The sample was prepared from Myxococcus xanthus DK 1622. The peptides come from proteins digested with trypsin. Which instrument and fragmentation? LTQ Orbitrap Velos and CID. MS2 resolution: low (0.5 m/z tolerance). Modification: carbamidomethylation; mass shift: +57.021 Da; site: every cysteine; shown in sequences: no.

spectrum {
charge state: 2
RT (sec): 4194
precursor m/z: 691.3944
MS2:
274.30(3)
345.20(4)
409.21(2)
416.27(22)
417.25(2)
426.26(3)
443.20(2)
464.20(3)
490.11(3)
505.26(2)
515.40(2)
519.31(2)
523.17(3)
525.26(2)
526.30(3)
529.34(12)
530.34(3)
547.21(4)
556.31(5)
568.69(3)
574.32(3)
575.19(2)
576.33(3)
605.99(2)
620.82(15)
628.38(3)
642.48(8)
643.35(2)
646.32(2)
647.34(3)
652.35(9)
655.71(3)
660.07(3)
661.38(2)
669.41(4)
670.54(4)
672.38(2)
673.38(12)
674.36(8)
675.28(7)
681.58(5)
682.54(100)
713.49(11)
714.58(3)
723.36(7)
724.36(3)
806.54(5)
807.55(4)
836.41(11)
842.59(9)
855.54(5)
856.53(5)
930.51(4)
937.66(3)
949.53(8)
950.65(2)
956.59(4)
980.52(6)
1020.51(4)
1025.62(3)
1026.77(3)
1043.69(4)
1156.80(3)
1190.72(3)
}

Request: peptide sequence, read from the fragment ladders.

The 2+ precursor at m/z 691.3944 corresponds to a neutral mass of 1380.774 Da.

y ions read from the C-terminal end; the starting point is water plus a proton (19.018):
y2 274.30: +255.28 = a gap, perhaps R + V
y3 345.20: +70.90 = A
y4 416.27: +71.07 = A
y5 529.34: +113.07 = L/I
y6 642.48: +113.14 = L/I
y7 713.49: +71.01 = A
y8 842.59: +129.10 = E
y9 956.59: +114.00 = N
y10 1043.69: +87.10 = S
MH+ exceeds the last y ion by 338.09, corresponding to unidentified residues

The b ladder begins at 1.007 (a proton) and is read from the N-terminus:
b ion 426.26: +425.25 = unidentified residues
b ion 669.41: +243.15 = a gap, perhaps D + K/Q, or E + N, or G + W, or R + S

So far the sequence reads (338.09 Da)SNEALLAA(255.28 Da), with masses in place of the unread parts. Leu and Ile weigh the same, so both are written L.

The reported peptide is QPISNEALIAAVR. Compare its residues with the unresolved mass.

QPI weighs 338.195, for the gap of 338.09.
VR weighs 255.170, for the gap of 255.28.
Total: 1380.773 Da calculated, 1380.774 Da from the precursor.

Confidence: secure
Identified fragments: 274.30 y2, 345.20 y3, 416.27 y4, 529.34 y5, 642.48 y6, 713.49 y7, 842.59 y8, 956.59 y9, 1043.69 y10, 426.26 b4, 669.41 b6, 1025.62 y10-H2O, 409.21 b4-NH3, 523.17 b5-NH3, 652.35 b6-NH3, 723.36 b7-NH3, 836.41 b8-NH3, 949.53 b9-NH3, 1020.51 b10-NH3, 1190.72 b12-NH3, 682.54 precursor-H2O^2, 417.25 y4 isotope, 530.34 y5 isotope, 643.35 y6 isotope, 714.58 y7 isotope, 724.36 b7-NH3 isotope, 950.65 b9-NH3 isotope